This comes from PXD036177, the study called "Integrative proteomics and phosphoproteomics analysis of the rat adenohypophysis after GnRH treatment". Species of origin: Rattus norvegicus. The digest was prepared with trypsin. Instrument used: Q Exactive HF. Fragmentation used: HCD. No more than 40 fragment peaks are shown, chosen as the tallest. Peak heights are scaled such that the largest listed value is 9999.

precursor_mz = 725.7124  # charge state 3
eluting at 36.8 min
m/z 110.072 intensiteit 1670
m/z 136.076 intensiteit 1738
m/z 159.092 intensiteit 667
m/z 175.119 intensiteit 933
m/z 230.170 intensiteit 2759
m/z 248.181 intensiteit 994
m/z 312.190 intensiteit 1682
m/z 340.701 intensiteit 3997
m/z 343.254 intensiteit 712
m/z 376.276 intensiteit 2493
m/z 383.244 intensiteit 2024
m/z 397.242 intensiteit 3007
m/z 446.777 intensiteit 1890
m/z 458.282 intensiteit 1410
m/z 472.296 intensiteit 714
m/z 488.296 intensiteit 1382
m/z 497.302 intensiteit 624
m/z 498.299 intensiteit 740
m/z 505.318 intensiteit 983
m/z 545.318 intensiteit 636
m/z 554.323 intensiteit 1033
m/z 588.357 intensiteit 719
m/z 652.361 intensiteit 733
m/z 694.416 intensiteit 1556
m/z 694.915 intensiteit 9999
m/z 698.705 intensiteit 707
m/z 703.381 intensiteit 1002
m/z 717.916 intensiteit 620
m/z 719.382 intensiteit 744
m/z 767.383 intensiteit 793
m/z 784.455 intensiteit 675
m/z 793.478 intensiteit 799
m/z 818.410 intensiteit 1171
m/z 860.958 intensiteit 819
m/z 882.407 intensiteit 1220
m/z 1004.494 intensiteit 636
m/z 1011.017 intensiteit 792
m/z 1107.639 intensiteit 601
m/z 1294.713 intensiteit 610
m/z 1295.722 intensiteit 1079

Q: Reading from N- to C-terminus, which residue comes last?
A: It is lysine (K).

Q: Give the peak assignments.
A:
110.07  immonium H
159.09  immonium W
230.17  tag ion
343.25  b1
376.28  y1
446.78  b6(2+)
472.30  b2
488.30  y2-NH3
497.30  b7(2+)
505.32  y2
545.32  b8-H2O(2+)
554.32  b8(2+)
588.36  y3-CH4SO
652.36  y3
703.38  y4-CH4SO
767.38  y4
818.41  y5-CH4SO
882.41  y5
1004.49  y6-CH4SO
1107.64  b8

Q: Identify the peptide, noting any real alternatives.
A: [+229.1629]-IEHGIITNWDDM[+15.9949]EK[+229.1629] (confidence 0.99)

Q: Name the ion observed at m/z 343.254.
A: The ion observed at m/z 343.254 is b1. It represents the first residue (I), charge 1+.

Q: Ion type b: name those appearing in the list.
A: b1, b2, b6, b7 and b8.

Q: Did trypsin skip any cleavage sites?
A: No missed cleavages.